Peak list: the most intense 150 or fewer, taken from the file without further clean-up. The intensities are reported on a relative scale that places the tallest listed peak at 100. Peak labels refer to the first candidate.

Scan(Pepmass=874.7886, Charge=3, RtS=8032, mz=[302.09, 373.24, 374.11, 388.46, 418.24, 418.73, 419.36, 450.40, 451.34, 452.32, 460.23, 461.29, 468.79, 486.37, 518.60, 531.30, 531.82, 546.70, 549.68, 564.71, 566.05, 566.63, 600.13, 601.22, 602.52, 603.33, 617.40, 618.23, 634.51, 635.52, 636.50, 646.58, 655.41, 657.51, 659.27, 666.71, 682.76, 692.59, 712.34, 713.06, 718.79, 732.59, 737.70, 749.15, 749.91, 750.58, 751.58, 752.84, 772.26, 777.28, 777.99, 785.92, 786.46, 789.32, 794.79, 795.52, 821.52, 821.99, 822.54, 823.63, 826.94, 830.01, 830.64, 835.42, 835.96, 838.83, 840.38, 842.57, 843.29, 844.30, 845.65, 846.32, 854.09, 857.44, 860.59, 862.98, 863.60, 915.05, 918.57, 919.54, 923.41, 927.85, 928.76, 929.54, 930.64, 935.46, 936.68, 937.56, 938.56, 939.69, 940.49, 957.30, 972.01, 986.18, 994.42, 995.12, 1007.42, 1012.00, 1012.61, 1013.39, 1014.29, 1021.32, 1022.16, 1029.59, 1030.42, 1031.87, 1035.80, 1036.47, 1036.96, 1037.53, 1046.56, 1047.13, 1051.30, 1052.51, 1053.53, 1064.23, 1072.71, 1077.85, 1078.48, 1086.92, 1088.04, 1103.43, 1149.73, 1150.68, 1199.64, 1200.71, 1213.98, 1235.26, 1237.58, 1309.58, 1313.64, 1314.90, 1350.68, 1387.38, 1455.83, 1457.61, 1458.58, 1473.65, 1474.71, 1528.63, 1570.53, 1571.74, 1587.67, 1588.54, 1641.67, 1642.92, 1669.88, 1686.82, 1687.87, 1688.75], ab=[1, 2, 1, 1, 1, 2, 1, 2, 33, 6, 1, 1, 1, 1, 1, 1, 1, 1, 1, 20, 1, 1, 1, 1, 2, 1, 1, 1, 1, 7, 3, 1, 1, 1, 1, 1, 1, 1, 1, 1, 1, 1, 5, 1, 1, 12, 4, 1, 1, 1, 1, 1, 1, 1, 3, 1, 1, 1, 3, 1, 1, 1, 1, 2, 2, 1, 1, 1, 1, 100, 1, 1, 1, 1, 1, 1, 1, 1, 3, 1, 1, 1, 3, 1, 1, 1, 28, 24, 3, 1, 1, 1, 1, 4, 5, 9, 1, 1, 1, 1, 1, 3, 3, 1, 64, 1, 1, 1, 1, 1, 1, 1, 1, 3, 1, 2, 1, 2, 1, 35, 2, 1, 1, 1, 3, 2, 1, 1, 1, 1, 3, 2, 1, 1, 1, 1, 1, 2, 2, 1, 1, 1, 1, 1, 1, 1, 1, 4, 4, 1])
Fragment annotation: 451.34 y1, 452.32 y1 13C, 602.52 b3, 603.33 b3 13C, 635.52 y3, 636.50 y3 13C, 750.58 y4, 751.58 y4 13C, 822.54 b5, 823.63 b5 13C, 844.30 b12²⁺, 918.57 y5-H2O, 919.54 y5-H2O 13C, 936.68 y5, 994.42 b14²⁺, 1030.42 b15²⁺, 1052.51 b7, 1053.53 b7 13C, 1086.92 b16²⁺, 1199.64 b8, 1200.71 b8 13C, 1313.64 b9, 1686.82 b12, 1687.87 b12 13C
Best hit: [TMTpro]-LLAGYDDFNC[Carbamidomethyl]NVWDALK[TMTpro]
Posterior probability: 99%
Modifications: a TMTpro tag on the N-terminus, carbamidomethylation on C10 and a TMTpro tag on K17
Elemental formula: C107[13C]14H182N24[15N]4O34S
Mass error: -0.2 ppm
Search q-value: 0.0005
Organism: Mus musculus

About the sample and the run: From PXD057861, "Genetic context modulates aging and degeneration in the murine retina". The sample originates from Mus musculus. Experimental condition: material: retina; mixed conditions: nine mouse strains at 4, 12 and 18 months, both sexes, plus pooled carrier channel. Digestion enzyme: trypsin. The spectra come from Orbitrap Eclipse, and fragmentation was by CID. The fragment scans are low resolution (about ±0.5 m/z).